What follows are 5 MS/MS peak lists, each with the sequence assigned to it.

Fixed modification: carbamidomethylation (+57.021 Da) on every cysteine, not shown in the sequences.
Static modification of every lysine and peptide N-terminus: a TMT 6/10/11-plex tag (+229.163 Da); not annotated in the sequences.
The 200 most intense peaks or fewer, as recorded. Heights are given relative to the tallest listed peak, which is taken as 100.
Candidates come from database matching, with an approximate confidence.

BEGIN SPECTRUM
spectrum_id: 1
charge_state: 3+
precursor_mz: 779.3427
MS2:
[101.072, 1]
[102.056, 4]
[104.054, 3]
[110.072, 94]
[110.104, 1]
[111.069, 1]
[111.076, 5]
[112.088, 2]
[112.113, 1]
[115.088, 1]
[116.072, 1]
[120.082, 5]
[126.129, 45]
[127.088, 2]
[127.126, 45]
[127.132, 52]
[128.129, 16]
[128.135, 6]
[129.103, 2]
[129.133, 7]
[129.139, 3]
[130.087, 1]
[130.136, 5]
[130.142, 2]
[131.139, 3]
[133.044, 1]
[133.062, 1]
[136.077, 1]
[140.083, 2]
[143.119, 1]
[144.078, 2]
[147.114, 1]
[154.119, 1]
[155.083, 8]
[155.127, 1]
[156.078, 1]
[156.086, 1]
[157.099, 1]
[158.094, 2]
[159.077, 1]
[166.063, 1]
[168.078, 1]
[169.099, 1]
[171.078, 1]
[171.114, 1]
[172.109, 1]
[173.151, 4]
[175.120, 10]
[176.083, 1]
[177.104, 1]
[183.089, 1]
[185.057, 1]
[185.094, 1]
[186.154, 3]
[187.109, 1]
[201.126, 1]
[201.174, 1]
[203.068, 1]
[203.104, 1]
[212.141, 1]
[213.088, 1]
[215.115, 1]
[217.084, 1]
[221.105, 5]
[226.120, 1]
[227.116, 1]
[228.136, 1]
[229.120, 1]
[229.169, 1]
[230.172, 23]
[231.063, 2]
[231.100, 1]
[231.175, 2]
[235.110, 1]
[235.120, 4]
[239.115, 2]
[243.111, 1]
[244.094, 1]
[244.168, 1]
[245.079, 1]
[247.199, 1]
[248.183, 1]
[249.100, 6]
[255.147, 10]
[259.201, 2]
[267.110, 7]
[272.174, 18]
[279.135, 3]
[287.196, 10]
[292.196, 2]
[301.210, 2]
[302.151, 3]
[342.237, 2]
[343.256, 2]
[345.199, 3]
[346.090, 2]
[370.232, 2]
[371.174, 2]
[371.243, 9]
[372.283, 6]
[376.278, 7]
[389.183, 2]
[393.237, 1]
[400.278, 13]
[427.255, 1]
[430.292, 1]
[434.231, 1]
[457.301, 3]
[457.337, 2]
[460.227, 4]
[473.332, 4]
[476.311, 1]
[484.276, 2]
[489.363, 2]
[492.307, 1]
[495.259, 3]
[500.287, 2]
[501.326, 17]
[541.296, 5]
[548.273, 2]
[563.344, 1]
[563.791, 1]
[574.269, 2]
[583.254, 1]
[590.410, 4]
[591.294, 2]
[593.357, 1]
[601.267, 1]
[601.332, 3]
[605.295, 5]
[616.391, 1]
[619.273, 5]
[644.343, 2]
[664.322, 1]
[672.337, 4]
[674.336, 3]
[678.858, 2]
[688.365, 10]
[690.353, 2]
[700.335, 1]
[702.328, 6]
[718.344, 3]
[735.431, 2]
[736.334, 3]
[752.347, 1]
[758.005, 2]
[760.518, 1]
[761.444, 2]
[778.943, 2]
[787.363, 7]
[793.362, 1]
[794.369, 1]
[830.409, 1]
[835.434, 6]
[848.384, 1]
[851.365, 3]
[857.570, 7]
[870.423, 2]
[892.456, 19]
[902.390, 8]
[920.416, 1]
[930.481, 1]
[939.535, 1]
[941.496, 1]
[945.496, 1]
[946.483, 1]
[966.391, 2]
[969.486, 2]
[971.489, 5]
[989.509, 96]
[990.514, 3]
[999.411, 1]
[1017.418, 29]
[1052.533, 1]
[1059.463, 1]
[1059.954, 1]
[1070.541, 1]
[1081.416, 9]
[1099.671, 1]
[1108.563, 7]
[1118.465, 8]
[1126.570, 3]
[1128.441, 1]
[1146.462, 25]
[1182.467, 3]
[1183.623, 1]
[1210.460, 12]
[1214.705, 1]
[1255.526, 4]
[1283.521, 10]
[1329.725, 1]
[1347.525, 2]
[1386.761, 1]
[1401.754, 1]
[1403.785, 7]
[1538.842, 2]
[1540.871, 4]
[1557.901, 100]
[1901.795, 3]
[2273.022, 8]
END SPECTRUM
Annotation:
y1 175.120
y2 272.174
y3 371.243
y4 500.287
y5 601.332
y6 688.365
y7 835.434
y8 892.456
y9 989.509
y9++ 495.259
y10 1126.570
y10++ 563.791
b1 287.196
b2 434.231
b4 548.273
b5 605.295
b6 736.334
b7 851.365
b8 966.391
b9 1081.416
b10 1210.460
b11 1347.525
y1-NH3 158.094
y2-NH3 255.147
y9-H2O 971.489
y10-H2O 1108.563
b2-CH4SO 370.232
b3-CH4SO 427.255
b4-CH4SO 484.276
b5-CH4SO 541.296
b6-CH4SO 672.337
b7-CH4SO 787.363
b8-CH4SO 902.390
b9-CH4SO 1017.418
b10-CH4SO 1146.462
b11-CH4SO 1283.521
b17-CH4SO 1901.795
a1 259.201
a10 1182.467
int PG-CO 127.088
int PG 155.083
int EV-CO 201.126
int DD-CO 203.068
int TE-CO 203.104
int TE-H2O 213.088
int DE-CO 217.084
int EV 229.120
int DD 231.063
int TE 231.100
int FS 235.110
int HP 235.120
int EH-CO 239.115
int DE 245.079
int EH-H2O 249.100
int EH 267.110
int PGF 302.151
int DDD 346.090
int PGFS 389.183
int PGFSTE 619.273
imm. E 102.056
imm. M 104.054
imm. H 110.072
imm. R-NH3 112.088
imm. F 120.082
tag ion 230.172
tag reporter 126.129
tag reporter 127.126
tag reporter 127.132
tag reporter 128.129
tag reporter 128.135
tag reporter 129.133
tag reporter 129.139
tag reporter 130.136
tag reporter 130.142
tag reporter 131.139
imm. H 13C 111.076
int PG 13C 156.086
tag ion 13C 231.175
y9 13C 990.514
Sequences that fit:
- GM(ox)GGGMDDDEHPGFSTEVPR [firm]
Formula: C93[13C]4H147N26[15N]O36S2; Bonds covered: 18 of 19; Source protein: ATP-dependent Clp protease ATP-binding subunit (clpC2, Q0K1F3); Protein's organism: Cupriavidus necator; Stretches of unproven order: none

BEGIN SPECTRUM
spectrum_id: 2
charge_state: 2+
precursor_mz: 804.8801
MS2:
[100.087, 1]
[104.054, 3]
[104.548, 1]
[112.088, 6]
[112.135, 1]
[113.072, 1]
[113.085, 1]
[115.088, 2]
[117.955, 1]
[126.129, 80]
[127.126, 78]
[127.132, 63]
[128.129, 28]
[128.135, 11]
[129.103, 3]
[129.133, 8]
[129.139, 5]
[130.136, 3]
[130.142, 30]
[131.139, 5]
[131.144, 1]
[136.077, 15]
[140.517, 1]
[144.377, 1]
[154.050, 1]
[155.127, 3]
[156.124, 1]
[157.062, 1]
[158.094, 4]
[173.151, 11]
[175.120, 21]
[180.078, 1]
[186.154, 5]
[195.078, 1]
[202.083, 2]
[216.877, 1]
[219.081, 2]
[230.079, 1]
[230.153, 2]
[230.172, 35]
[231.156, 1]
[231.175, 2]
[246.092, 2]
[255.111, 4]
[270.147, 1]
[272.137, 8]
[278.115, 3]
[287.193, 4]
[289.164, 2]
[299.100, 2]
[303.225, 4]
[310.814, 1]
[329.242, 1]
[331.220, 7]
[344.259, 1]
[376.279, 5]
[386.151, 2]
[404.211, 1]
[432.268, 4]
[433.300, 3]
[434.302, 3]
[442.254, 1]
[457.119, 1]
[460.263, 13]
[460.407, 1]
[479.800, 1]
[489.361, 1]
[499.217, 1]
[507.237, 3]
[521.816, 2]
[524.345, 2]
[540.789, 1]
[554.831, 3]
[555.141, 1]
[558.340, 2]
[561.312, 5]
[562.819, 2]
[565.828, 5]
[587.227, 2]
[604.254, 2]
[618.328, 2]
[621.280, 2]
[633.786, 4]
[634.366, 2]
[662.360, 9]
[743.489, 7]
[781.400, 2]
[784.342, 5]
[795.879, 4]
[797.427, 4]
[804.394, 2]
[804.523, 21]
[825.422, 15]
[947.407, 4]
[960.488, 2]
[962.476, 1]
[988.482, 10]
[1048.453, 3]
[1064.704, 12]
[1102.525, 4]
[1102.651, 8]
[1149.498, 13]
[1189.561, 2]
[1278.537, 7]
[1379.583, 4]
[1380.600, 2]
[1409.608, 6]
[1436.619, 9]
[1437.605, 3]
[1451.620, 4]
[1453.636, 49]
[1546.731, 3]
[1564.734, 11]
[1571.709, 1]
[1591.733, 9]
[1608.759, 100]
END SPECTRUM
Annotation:
y1 175.120
y2 289.164
y4 507.237
y5 621.280
y6 784.342
y7 947.407
y8 1048.453
y9 1149.498
y10 1278.537
b1 331.220
b2 460.263
b3 561.312
b4 662.360
b5 825.422
b6 988.482
b7 1102.525
b8 1189.561
y1-NH3 158.094
y2-NH3 272.137
y5-NH3 604.254
b2-H2O 442.254
a1 303.225
a2 432.268
a4 634.366
a5 797.427
a6 960.488
parent-H2O++ 795.879
parent 1608.759
imm. M 104.054
imm. R-NH3 112.088
imm. Y 136.077
tag ion 230.172
tag reporter 126.129
tag reporter 127.126
tag reporter 127.132
tag reporter 128.129
tag reporter 128.135
tag reporter 129.133
tag reporter 129.139
tag reporter 130.136
tag reporter 130.142
tag reporter 131.139
tag reporter 131.144
tag ion 13C 231.175
Sequences that fit:
- TETTYYNSMNR [firm]
Formula: C65[13C]4H106N17[15N]O24S; Bonds covered: 10 of 10; Source protein: CoA transferase (H16_B1449, Q0K187); Protein's organism: Cupriavidus necator; Stretches of unproven order: none

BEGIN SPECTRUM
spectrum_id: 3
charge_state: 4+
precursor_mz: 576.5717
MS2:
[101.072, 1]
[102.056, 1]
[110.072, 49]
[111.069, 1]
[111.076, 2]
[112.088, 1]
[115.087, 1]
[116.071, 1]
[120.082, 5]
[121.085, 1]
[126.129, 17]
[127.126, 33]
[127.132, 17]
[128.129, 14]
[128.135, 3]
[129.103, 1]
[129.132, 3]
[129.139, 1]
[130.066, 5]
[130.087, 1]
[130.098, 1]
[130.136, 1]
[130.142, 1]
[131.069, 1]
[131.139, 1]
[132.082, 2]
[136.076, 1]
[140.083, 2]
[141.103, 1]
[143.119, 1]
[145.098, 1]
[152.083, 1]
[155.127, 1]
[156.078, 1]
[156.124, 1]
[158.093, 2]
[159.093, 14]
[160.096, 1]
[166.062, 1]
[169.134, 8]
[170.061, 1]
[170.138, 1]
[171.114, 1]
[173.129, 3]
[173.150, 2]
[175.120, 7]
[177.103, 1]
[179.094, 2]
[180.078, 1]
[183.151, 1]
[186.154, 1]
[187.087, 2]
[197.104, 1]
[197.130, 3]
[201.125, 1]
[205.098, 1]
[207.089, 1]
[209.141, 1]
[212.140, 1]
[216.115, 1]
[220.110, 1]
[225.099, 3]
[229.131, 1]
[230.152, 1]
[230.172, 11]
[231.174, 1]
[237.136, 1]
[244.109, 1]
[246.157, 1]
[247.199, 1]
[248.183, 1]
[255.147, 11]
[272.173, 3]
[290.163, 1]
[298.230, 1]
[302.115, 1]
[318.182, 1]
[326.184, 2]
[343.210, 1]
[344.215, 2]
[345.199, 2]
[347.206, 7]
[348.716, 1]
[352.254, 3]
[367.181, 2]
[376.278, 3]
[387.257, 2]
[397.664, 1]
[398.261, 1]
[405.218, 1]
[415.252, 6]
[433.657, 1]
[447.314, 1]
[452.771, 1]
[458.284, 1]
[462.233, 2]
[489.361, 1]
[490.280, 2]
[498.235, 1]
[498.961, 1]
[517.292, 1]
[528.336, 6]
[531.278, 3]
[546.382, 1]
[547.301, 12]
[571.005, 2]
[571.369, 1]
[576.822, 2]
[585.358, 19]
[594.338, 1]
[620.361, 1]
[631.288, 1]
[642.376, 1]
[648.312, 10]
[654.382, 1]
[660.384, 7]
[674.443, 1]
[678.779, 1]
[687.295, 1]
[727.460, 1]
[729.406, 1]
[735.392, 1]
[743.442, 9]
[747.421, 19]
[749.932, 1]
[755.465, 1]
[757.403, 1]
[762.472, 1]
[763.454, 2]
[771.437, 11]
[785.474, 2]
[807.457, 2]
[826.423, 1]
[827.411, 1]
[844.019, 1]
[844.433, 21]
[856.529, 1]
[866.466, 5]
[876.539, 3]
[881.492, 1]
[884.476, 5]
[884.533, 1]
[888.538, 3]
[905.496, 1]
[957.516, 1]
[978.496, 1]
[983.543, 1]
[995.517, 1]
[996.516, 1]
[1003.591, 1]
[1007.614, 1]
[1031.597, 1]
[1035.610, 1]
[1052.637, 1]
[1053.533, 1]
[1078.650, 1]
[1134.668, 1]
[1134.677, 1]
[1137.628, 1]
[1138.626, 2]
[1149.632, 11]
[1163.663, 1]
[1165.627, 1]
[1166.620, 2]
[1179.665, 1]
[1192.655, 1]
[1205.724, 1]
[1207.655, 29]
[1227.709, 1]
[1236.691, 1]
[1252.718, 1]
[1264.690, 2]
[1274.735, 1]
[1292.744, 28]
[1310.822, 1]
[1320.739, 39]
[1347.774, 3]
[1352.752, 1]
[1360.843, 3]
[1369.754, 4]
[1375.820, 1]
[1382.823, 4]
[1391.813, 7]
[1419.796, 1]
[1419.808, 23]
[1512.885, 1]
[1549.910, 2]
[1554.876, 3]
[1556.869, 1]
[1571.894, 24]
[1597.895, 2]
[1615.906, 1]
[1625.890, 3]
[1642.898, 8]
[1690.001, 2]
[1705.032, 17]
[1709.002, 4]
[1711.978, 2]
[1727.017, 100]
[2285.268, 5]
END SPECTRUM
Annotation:
y1 175.120
y2 272.173
y3 343.210
y4 490.280
y5 547.301
y6 660.384
y7 747.421
y8 884.476
y9 983.543
b2 531.278
b3 888.538
b4 1035.610
b6 1207.655
b7 1320.739
b8 1419.808
b9 1556.869
y1-NH3 158.093
y2-NH3 255.147
y3-NH3 326.184
y7-H2O 729.406
y8-H2O 866.466
b10-H2O 1625.890
a4 1007.614
a6 1179.665
a7 1292.744
a8 1391.813
int IGF 318.182
int SIGF 405.218
int DKF 620.361
int DKFD 735.392
imm. H 110.072
imm. R-NH3 112.088
imm. F 120.082
imm. W 159.093
tag ion 230.172
tag reporter 126.129
tag reporter 127.126
tag reporter 127.132
tag reporter 128.129
tag reporter 128.135
tag reporter 129.132
tag reporter 129.139
tag reporter 130.136
tag reporter 130.142
tag reporter 131.139
imm. H 13C 111.076
imm. F 13C 121.085
imm. W 13C 160.096
tag ion 13C 231.174
Sequences that fit:
- WDKFDGLVHSIGFAPR [firm]
Formula: C103[13C]8H165N25[15N]2O26; Bonds covered: 13 of 15; Source protein: Enoyl-[acyl-carrier-protein] reductase [NADH] (fabI1, Q0K919); Protein's organism: Cupriavidus necator; Stretches of unproven order: W1-D2, D5-G6

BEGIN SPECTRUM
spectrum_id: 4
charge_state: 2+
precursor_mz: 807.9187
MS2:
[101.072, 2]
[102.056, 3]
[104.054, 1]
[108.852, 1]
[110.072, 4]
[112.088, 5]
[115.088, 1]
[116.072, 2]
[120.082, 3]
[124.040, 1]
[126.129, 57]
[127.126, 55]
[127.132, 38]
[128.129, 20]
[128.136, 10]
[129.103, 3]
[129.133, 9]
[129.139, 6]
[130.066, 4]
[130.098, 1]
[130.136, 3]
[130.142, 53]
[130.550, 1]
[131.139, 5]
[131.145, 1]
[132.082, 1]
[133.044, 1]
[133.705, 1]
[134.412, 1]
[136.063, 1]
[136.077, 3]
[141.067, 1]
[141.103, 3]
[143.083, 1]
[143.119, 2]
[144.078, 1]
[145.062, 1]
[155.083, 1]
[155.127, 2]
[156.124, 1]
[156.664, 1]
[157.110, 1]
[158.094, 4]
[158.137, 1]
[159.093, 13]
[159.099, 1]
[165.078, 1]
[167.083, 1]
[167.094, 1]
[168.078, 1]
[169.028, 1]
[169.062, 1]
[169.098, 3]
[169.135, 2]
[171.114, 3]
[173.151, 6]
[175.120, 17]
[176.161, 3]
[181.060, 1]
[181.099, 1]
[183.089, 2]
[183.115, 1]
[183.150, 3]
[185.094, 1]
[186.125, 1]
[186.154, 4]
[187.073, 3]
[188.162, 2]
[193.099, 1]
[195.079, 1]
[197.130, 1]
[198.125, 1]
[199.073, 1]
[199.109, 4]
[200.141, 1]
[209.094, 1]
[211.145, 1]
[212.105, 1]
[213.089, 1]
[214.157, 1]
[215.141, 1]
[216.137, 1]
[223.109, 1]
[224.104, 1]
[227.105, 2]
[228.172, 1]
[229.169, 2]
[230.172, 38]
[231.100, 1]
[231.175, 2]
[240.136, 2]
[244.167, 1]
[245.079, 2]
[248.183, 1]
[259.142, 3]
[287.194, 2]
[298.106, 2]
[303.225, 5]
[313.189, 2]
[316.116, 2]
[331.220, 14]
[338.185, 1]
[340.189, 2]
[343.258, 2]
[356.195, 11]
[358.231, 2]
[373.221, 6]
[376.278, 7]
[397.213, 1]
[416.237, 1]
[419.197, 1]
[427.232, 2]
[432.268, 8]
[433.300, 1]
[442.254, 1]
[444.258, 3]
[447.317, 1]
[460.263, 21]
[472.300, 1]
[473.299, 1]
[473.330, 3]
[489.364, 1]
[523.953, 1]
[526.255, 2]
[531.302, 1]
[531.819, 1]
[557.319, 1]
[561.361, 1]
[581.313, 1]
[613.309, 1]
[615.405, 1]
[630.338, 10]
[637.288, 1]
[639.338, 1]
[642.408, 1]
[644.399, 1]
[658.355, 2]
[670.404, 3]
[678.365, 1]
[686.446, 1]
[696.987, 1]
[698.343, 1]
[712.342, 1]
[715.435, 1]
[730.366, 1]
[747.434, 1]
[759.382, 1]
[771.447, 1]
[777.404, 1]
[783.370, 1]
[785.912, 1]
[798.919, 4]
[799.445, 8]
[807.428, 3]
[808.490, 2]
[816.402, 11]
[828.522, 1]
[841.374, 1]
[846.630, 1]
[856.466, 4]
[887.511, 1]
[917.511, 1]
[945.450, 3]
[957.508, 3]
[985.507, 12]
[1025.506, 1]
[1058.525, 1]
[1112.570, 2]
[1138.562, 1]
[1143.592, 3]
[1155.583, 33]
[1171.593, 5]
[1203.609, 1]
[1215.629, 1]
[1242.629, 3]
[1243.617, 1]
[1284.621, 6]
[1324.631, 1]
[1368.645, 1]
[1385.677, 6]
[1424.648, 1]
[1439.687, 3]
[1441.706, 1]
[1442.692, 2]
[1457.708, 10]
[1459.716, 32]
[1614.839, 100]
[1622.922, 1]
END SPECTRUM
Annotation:
y1 175.120
y3 373.221
y4 444.258
y5 630.338
y6 759.382
y7 816.402
y8 945.450
y9 1058.525
y10 1155.583
y11 1284.621
b1 331.220
b2 460.263
b3 557.319
b4 670.404
b5 799.445
b6 856.466
b7 985.507
b8 1171.593
b9 1242.629
y1-H2O 157.110
y1-NH3 158.094
y2-NH3 259.142
y3-NH3 356.195
y4-NH3 427.232
y5-NH3 613.309
y10-NH3 1138.562
b2-H2O 442.254
a1 303.225
a2 432.268
a4 642.408
a5 771.447
a7 957.508
a8 1143.592
parent-H2O++ 798.919
parent 1614.839
int EGE-H2O 298.106
int EGE 316.116
int EPL 340.189
int PLEG 397.213
int PLEGE 526.255
imm. E 102.056
imm. R-NH3 112.088
imm. W 159.093
tag ion 230.172
tag reporter 126.129
tag reporter 127.126
tag reporter 127.132
tag reporter 128.129
tag reporter 128.136
tag reporter 129.133
tag reporter 129.139
tag reporter 130.136
tag reporter 130.142
tag reporter 131.139
tag reporter 131.145
y1-NH3 13C 159.099
tag ion 13C 231.175
Sequences that fit:
- TEPLEGEWAPTR [firm]
Formula: C69[13C]4H112N17[15N]O23; Bonds covered: 10 of 11; Source protein: DUF1330 domain-containing protein (H16_A1187, Q0KCE3); Protein's organism: Cupriavidus necator; Stretches of unproven order: P10-T11

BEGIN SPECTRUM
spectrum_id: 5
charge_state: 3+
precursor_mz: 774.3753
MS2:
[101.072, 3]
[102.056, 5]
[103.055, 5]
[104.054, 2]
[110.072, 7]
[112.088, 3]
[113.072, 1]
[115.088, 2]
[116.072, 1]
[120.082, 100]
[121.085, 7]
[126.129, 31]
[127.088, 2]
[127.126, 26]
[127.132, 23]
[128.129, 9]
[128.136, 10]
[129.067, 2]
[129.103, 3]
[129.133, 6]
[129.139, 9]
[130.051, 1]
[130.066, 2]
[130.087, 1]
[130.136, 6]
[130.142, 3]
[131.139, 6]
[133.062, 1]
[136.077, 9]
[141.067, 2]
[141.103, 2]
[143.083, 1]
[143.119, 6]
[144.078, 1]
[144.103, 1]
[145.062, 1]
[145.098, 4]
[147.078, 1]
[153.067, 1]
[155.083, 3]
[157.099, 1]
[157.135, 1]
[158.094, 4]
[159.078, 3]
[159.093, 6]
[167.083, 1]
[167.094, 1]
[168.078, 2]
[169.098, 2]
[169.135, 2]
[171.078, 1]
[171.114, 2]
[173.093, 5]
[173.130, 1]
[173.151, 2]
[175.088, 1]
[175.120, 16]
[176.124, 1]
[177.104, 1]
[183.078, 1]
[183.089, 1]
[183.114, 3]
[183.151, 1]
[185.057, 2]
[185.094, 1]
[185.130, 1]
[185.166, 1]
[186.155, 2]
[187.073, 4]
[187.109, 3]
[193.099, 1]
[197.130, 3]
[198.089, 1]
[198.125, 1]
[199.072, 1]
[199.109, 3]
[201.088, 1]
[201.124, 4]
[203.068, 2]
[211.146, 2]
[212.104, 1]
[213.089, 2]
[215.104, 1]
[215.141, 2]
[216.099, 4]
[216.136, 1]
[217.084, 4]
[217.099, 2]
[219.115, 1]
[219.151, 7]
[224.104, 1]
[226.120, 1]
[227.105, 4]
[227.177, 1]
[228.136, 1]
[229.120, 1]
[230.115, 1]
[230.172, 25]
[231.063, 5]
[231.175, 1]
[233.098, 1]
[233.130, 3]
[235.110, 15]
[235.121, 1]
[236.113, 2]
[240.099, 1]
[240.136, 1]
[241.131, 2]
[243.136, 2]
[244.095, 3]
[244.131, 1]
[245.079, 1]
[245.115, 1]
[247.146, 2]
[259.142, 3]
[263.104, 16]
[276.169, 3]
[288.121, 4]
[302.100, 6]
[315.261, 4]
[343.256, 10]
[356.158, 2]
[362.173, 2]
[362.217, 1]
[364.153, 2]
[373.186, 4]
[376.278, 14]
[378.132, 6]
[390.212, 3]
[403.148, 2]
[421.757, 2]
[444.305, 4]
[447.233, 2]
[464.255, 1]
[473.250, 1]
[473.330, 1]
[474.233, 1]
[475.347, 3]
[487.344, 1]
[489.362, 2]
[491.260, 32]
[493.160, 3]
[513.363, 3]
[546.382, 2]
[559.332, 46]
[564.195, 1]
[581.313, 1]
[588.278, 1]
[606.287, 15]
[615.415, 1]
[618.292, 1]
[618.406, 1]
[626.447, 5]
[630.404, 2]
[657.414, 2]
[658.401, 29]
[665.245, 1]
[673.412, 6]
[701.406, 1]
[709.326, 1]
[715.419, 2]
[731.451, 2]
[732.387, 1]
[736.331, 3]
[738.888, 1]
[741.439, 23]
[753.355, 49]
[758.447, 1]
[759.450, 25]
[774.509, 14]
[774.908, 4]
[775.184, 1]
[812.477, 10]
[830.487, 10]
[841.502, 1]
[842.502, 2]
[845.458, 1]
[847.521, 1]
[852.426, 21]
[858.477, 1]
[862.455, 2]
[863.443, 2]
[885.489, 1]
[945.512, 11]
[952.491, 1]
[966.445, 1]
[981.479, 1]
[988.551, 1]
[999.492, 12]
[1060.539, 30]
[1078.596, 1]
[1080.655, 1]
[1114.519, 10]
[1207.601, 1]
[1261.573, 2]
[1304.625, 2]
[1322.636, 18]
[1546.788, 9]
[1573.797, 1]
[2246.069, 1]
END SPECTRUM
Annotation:
y1 175.120
y2 276.169
y3 390.212
y4 491.260
y5 606.287
y6 753.355
y7 852.426
y8 999.492
y9 1114.519
b1 343.256
b2 444.305
b3 559.332
b4 658.401
b5 759.450
b6 830.487
b7 945.512
b8 1060.539
b9 1207.601
b10 1322.636
y1-NH3 158.094
y2-NH3 259.142
y3-NH3 373.186
y4-H2O 473.250
y4-NH3 474.233
y5-H2O 588.278
y6-NH3 736.331
y8-H2O 981.479
b5-H2O 741.439
b6-H2O 812.477
b10-H2O 1304.625
a1 315.261
a4 630.404
a5 731.451
int TA-CO 145.098
int TA-H2O 155.083
int AD-CO 159.078
int TA 173.093
int VT-CO 173.130
int VT-H2O 183.114
int AD 187.073
int DV-CO 187.109
int TN-H2O 198.089
int TD-H2O 199.072
int VT 201.124
int DD-CO 203.068
int DV 215.104
int TN 216.099
int TD 217.084
int FV-CO 219.151
int DD 231.063
int DF-CO 235.110
int FV 247.146
int DF 263.104
int TAD 288.121
int ADD 302.100
int DFV 362.173
int FDT 364.153
int DDF 378.132
int TADD 403.148
int DDFD 493.160
imm. R-NH3 112.088
imm. F 120.082
tag ion 230.172
tag reporter 126.129
tag reporter 127.126
tag reporter 127.132
tag reporter 128.129
tag reporter 128.136
tag reporter 129.133
tag reporter 129.139
tag reporter 130.136
tag reporter 130.142
tag reporter 131.139
imm. F 13C 121.085
y1 13C 176.124
tag ion 13C 231.175
int DF-CO 13C 236.113
Sequences that fit:
- LTDVTADDFDFVFDTNTR [firm]
Formula: C100[13C]4H154N23[15N]O36; Bonds covered: 17 of 17; Source protein: SDR family oxidoreductase (H16_A1325, Q0KC06); Protein's organism: Cupriavidus necator; Stretches of unproven order: none

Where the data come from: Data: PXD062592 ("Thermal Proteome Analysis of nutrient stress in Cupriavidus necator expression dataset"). The sample derives from Cupriavidus necator H16. Proteins were subjected to digestion with trypsin. Instrument for these spectra: Q Exactive. Charge deconvolution was applied to those fragments whose charge was readable.